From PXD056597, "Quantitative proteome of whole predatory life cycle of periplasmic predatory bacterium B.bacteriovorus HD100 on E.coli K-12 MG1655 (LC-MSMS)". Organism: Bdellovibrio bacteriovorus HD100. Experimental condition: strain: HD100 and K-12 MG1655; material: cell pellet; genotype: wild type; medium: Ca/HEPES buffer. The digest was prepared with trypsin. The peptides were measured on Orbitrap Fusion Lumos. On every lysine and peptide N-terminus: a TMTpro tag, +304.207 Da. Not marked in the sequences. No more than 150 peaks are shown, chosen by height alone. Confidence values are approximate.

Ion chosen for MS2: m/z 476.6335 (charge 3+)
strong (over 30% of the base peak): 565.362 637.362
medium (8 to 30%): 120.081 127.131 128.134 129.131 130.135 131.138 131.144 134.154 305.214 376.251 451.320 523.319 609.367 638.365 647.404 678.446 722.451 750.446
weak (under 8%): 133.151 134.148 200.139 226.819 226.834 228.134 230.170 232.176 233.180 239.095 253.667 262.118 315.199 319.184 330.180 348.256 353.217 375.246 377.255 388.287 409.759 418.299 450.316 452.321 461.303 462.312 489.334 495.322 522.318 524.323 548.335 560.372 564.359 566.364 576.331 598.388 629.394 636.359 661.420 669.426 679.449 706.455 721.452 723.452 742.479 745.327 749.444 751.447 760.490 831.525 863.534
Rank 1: AFNLLNK
ID confidence: 98%
Runners-up: none in contention
Chemical formula: C54[13C]14H112N12[15N]4O16
Calculated mass: 1426.8793 Da
Matched intensity: 83%
Backbone bonds with an ion: 6 of 6
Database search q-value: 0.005
Source protein: Probable cytosol aminopeptidase (pepA, Q6MH10)
Residues: 2-8
Protein's organism: Bdellovibrio bacteriovorus
Observed mass: 1426.879 Da
Assignments:
y1: 451.32
y2: 565.36
y3: 678.45
b1: 376.25
b2: 523.32
b3: 637.36
b4: 750.45
b5: 863.53
y2-NH3: 548.34
y3-NH3: 661.42
a1: 348.26
a2: 495.32
a3: 609.37
a4: 722.45
internal-NL-CO: 200.14
internal-NL: 228.13
internal-FN: 262.12
F immonium: 120.08
intact tag: 305.21
reporter: 127.13
reporter: 128.13
reporter: 129.13
reporter: 130.14
reporter: 131.14
reporter: 131.14
reporter: 133.15
reporter: 134.15
reporter: 134.15
b1 M+1: 377.26
y1 M+1: 452.32
b2 M+1: 524.32
y2 M+1: 566.36
b3 M+1: 638.37
y3 M+1: 679.45
a4 M+1: 723.45
b4 M+1: 751.45